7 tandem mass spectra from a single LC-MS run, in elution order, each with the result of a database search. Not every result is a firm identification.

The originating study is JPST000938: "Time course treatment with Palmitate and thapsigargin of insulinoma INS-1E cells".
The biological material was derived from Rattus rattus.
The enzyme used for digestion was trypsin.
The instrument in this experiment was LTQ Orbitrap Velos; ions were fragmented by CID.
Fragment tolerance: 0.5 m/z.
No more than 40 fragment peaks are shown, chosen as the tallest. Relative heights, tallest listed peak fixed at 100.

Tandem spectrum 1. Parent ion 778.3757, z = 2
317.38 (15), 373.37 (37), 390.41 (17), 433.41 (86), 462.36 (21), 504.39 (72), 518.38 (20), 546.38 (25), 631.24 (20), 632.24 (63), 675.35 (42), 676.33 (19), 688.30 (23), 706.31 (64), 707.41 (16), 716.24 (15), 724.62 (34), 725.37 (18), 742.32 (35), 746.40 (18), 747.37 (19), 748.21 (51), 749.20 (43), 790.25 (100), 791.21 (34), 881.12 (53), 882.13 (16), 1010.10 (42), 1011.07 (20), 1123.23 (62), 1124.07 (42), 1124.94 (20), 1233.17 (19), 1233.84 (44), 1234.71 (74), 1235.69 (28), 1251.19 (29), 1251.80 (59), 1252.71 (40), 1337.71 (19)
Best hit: (+42.01)-MTRDC(+57.02)ASFIRTR (0.65)
Measured neutral mass: 1554.737 Da
Ion assignments: 390.41 [y6++]; 546.38 [b4+]; 688.30 [b5-H2O+]; 706.31 [b5+]; 707.41 [b5+ M+1]; 1010.10 [y8+]; 1011.07 [y8+ M+1]

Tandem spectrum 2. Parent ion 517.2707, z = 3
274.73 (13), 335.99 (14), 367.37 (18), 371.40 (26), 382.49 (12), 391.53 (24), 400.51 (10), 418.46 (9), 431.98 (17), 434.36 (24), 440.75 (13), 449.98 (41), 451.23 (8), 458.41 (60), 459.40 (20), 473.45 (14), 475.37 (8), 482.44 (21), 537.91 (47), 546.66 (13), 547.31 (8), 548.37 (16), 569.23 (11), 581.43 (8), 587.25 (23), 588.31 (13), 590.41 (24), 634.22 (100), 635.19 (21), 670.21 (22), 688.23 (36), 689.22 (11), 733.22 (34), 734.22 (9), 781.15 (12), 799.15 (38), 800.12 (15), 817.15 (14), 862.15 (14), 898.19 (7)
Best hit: (+304.21)-EEGNQTQRQR (0.60)
Measured neutral mass: 1548.790 Da
Ion assignments: 431.98 [b5++]; 434.36 [b1+]; 482.44 [b6++]; 546.66 [b7++]; 569.23 [y4-H2O+]; 587.25 [y4+]; 688.23 [y5+ or b9++]; 862.15 [b5+]

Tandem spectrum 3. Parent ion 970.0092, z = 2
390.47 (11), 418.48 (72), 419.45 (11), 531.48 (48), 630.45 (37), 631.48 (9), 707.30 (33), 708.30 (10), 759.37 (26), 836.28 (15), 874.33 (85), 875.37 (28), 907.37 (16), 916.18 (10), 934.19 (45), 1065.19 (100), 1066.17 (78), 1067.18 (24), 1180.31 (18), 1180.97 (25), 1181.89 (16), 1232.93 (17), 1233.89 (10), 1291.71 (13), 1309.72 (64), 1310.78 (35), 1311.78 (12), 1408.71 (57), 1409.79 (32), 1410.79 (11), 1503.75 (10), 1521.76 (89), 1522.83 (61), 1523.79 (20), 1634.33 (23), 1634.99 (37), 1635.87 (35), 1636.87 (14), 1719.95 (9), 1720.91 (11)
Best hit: (+304.21)-LLVEDGTAEATVTC(+57.02)R (0.99)
Mods: an iTRAQ 8-plex tag on the N-terminus and carbamidomethylation on C14
Backbone bonds with an ion: 8 of 14
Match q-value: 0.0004
Measured neutral mass: 1938.004 Da
Ion assignments: 390.47 [a1+]; 418.48 [b1+]; 419.45 [b1+ M+1]; 531.48 [b2+]; 630.45 [b3+]; 631.48 [b3+ M+1]; 707.30 [y6+]; 708.30 [y6+ M+1]; 759.37 [b4+]; 836.28 [y7+]; 874.33 [b5+]; 875.37 [b5+ M+1]; 907.37 [y8+]; 1065.19 [y10+]; 1066.17 [y10+ M+1]; 1180.31 [y11+]; 1232.93 [b9+]; 1233.89 [b9+ M+1]; 1291.71 [y12-H2O+]; 1309.72 [y12+]; 1310.78 [y12+ M+1]; 1408.71 [y13+]; 1409.79 [y13+ M+1]; 1503.75 [b12+ or y14-H2O+]; 1521.76 [y14+]; 1522.83 [y14+ M+1]

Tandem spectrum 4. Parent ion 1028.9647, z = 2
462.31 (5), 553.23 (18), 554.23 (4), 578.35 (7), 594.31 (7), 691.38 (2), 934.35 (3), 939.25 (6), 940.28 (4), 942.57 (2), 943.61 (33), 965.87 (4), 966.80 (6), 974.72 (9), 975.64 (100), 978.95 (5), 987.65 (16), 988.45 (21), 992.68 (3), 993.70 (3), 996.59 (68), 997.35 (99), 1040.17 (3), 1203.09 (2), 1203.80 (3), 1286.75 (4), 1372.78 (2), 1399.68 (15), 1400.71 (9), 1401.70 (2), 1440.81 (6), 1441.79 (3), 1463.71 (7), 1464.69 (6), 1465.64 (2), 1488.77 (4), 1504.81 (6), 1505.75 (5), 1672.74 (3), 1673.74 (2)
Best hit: unknown
Measured neutral mass: 2055.915 Da

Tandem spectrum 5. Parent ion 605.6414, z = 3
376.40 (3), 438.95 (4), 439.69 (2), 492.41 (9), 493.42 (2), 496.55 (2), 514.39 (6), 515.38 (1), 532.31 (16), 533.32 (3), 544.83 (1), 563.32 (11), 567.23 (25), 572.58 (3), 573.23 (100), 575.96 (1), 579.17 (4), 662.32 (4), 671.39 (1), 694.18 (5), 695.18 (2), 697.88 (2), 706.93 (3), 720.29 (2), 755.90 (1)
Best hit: unknown
Measured neutral mass: 1813.902 Da

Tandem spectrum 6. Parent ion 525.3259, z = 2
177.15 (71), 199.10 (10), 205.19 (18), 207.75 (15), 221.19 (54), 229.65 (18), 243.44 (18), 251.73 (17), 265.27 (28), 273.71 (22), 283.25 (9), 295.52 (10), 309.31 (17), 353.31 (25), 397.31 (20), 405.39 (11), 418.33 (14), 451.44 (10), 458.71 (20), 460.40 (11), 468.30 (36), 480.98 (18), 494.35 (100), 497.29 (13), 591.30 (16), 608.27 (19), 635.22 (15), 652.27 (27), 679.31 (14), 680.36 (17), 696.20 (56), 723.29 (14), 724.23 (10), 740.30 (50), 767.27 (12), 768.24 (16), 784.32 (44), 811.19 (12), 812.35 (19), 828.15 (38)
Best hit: no confident match
Measured neutral mass: 1048.637 Da

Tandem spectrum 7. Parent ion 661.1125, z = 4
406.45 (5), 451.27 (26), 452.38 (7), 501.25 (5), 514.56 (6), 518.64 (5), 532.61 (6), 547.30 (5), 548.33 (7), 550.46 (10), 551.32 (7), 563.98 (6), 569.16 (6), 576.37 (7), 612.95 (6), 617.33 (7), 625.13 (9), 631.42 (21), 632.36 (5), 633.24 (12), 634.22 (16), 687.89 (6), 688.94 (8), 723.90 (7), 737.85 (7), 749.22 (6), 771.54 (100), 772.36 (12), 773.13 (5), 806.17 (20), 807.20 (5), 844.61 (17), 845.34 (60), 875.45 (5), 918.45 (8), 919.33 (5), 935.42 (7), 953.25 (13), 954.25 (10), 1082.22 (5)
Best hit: no confident match
Measured neutral mass: 2640.421 Da